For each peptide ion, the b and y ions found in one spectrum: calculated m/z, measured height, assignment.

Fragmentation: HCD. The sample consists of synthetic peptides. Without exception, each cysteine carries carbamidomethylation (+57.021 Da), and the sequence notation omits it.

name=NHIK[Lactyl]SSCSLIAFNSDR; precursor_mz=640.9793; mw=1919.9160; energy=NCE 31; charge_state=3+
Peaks
709.326   1.000 (y6) / 175.119   0.872 (y1) / 638.289   0.639 (y5) / 822.410   0.453 (y7) / 491.221   0.433 (y4) / 739.373   0.255 (b6) /
370.190   0.150 (b6^2+) / 565.309   0.146 (b4) / 252.109   0.127 (b2) / 290.146   0.097 (y2) / 778.872   0.096 (y13^2+) / 365.193   0.091 (b3) /
652.341   0.090 (b5) / 355.167   0.050 (y6^2+) / 411.709   0.037 (y7^2+) / 1022.527   0.033 (y9) / 468.251   0.028 (y8^2+) / 772.880   0.026 (b13^2+) /
935.495   0.016 (y8) / 319.648   0.012 (y5^2+) / 903.944   0.004 (y15^2+)

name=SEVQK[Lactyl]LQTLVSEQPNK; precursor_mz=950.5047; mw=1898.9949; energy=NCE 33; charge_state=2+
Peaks
358.208   1.000 (y3) / 217.082   0.688 (b2) / 702.342   0.465 (y6) / 1256.684   0.341 (y11) / 1143.600   0.307 (y10) / 1015.542   0.275 (y9) /
316.150   0.257 (b3) / 644.325   0.250 (b5) / 801.410   0.239 (y7) / 444.209   0.178 (b4) / 914.494   0.172 (y8) / 147.113   0.159 (y1) /
1456.801   0.156 (y12) / 261.156   0.146 (y2) / 486.267   0.131 (y4) / 615.310   0.093 (y5) / 757.409   0.065 (b6) / 885.468   0.047 (b7)

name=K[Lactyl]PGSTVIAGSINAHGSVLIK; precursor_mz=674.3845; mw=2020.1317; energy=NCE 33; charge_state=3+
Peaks
633.862   1.000 (y13^2+) / 690.404   0.980 (y14^2+) / 1266.716   0.762 (y13) / 739.938   0.502 (y15^2+) / 1379.801   0.408 (y14) / 147.113   0.379 (y1) /
543.277   0.189 (b5) / 970.520   0.174 (b10) / 355.198   0.118 (b3) / 642.346   0.102 (b6) / 442.230   0.102 (b4) / 1478.869   0.084 (y15) /
1051.626   0.057 (y10) / 260.197   0.048 (y2) / 298.176   0.047 (b2)

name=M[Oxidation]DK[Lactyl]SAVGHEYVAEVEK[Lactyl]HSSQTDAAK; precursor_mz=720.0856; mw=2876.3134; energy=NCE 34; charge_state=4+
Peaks
720.352   1.000 (y7) / 807.384   0.567 (y8) / 944.443   0.483 (y9) / 147.113   0.323 (y1) / 805.719   0.263 (y22^3+) / 917.945   0.249 (y16^2+) /
786.879   0.242 (y14^2+) / 463.186   0.222 (b3) / 289.187   0.219 (y3) / 572.783   0.188 (y10^2+) / 836.413   0.167 (y15^2+) / 522.227   0.161 (b9^2+) /
218.150   0.158 (y2) / 982.466   0.147 (y17^2+) / 472.725   0.143 (y9^2+) / 751.360   0.126 (y13^2+) / 1144.559   0.116 (y10) / 1273.602   0.114 (y11) /
776.708   0.113 (y21^3+) / 686.839   0.113 (y12^2+) / 753.029   0.103 (y20^3+) / 720.006   0.099 (y19^3+) / 263.070   0.098 (b2) / 872.424   0.086 (y23^3+) /
700.999   0.080 (y18^3+) / 910.767   0.076 (y24^3+) / 404.214   0.075 (y4) / 505.262   0.065 (y5) / 1079.491   0.063 (b18^2+) / 1079.506   0.063 (y19^2+) /
457.705   0.061 (b8^2+) / 603.758   0.059 (b10^2+) / 637.305   0.055 (y11^2+) / 1372.670   0.050 (y12) / 1572.750   0.048 (y14) / 653.293   0.048 (b11^2+) /
550.218   0.041 (b4) / 1305.578   0.036 (b11) / 1206.510   0.035 (b10) / 633.320   0.031 (y6)

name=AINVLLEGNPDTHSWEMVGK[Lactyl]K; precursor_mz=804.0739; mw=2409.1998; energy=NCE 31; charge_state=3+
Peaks
299.171   1.000 (b3) / 398.240   0.684 (b4) / 950.449   0.549 (y16^2+) / 404.250   0.456 (y3) / 743.853   0.394 (y12^2+) / 185.128   0.391 (b2) /
829.386   0.303 (y14^2+) / 1006.991   0.245 (y17^2+) / 1036.513   0.240 (y8) / 893.907   0.227 (y15^2+) / 147.113   0.208 (y1) / 1486.699   0.198 (y12) /
511.324   0.182 (b5) / 634.359   0.180 (y5) / 1274.620   0.170 (y10) / 347.229   0.159 (y2) / 949.481   0.139 (y7) / 800.875   0.122 (y13^2+) /
503.319   0.118 (y4) / 1173.572   0.075 (y9) / 763.402   0.072 (y6) / 637.814   0.068 (y10^2+) / 1389.647   0.053 (y11) / 624.408   0.042 (b6) /
1056.525   0.040 (y18^2+) / 587.290   0.039 (y9^2+) / 1113.547   0.035 (y19^2+) / 695.327   0.016 (y11^2+) / 1600.742   0.012 (y13) / 518.760   0.008 (y8^2+) /
1657.764   0.007 (y14) / 810.472   0.006 (b8) / 1786.807   0.003 (y15) / 731.370   0.003 (b14^2+) / 1461.733   0.002 (b14)

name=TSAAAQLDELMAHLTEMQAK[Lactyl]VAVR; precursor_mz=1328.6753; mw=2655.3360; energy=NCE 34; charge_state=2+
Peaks
1454.778   1.000 (y12) / 1204.635   0.982 (y10) / 175.119   0.972 (y1) / 1317.719   0.624 (y11) / 974.545   0.506 (y8)

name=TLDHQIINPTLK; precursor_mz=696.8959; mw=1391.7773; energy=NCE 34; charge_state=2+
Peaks
215.139   1.000 (b2) / 708.367   0.979 (b6) / 595.283   0.952 (b5) / 935.495   0.519 (b8) / 821.452   0.444 (b7) / 147.113   0.434 (y1) /
567.301   0.309 (b10^2+) / 330.166   0.217 (b3)

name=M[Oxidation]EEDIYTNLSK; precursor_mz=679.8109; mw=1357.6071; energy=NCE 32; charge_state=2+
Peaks
147.113   1.000 (y1) / 277.085   0.663 (b2) / 725.383   0.540 (y6) / 562.320   0.462 (y5) / 521.155   0.338 (b4) / 234.145   0.321 (y2) /
1082.536   0.319 (y9) / 406.128   0.310 (b3) / 953.494   0.278 (y8) / 838.467   0.273 (y7) / 461.272   0.120 (y4) / 347.229   0.086 (y3) /
1211.579   0.086 (y10) / 541.772   0.026 (y9^2+)

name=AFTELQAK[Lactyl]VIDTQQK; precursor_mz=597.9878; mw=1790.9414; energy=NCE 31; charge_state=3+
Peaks
732.389   1.000 (y6) / 619.305   0.687 (y5) / 831.457   0.596 (y7) / 504.278   0.447 (y4) / 219.113   0.327 (b2) / 147.113   0.236 (y1) /
761.383   0.167 (b7) / 275.171   0.158 (y2) / 562.287   0.137 (b5) / 961.499   0.130 (b8) / 690.346   0.122 (b6) / 1102.610   0.119 (y9) /
403.230   0.107 (y3) / 1031.573   0.098 (y8) / 516.290   0.095 (y8^2+) / 320.160   0.069 (b3) / 366.698   0.058 (y6^2+) / 1343.753   0.041 (y11) /
449.203   0.038 (b4) / 1230.669   0.038 (y10) / 1060.567   0.028 (b9) / 787.425   0.019 (y13^2+) / 202.119   0.009 (y3^2+) / 615.838   0.007 (y10^2+)

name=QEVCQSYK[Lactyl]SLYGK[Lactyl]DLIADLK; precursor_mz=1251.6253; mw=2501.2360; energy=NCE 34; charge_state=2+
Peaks
1044.594   1.000 (y9) / 260.197   0.999 (y2) / 446.261   0.989 (y4) / 258.108   0.938 (b2) / 1207.657   0.738 (y10) / 357.177   0.639 (b3) /
1407.773   0.622 (y12) / 787.456   0.531 (y7) / 147.113   0.498 (y1) / 672.429   0.457 (y6) / 375.224   0.424 (y3) / 559.345   0.413 (y5) /
1607.889   0.262 (y13) / 1320.741   0.234 (y11) / 1857.984   0.190 (y15) / 987.572   0.150 (y8) / 1770.952   0.114 (y14)

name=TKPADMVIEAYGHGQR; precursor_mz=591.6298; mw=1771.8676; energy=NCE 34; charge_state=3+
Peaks
1030.506   1.000 (y9) / 917.422   0.847 (y8) / 788.380   0.655 (y7) / 717.343   0.416 (y6) / 554.279   0.412 (y5) / 1129.575   0.344 (y10) /
772.370   0.302 (y14^2+) / 230.150   0.283 (b2) / 175.119   0.205 (y1) / 360.199   0.175 (y3) / 497.258   0.172 (y4) / 1375.642   0.148 (y12) /
1260.615   0.116 (y11) / 515.757   0.096 (y9^2+) / 723.843   0.077 (y13^2+) / 743.376   0.070 (b7) / 688.325   0.064 (y12^2+) / 359.175   0.064 (y6^2+) /
1446.679   0.061 (y13) / 630.811   0.057 (y11^2+) / 249.133   0.057 (y4^2+) / 394.694   0.051 (y7^2+) / 459.215   0.047 (y8^2+) / 277.643   0.046 (y5^2+) /
303.178   0.034 (y2) / 565.291   0.033 (y10^2+) / 644.307   0.027 (b6) / 985.502   0.023 (b9) / 856.460   0.018 (b8) / 1056.539   0.016 (b10) /
513.267   0.014 (b5)

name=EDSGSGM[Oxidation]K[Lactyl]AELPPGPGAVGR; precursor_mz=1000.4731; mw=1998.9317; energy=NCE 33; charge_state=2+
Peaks
807.447   1.000 (y9) / 920.531   0.146 (y10) / 1120.611   0.137 (y12) / 1049.574   0.129 (y11) / 710.394   0.111 (y8) / 175.119   0.073 (y1) /
613.342   0.063 (y7) / 1320.727   0.056 (y13) / 556.320   0.052 (y6) / 232.140   0.041 (y2) / 1080.415   0.018 (b10) / 951.372   0.017 (b9) /
402.246   0.011 (y4) / 331.209   0.011 (y3)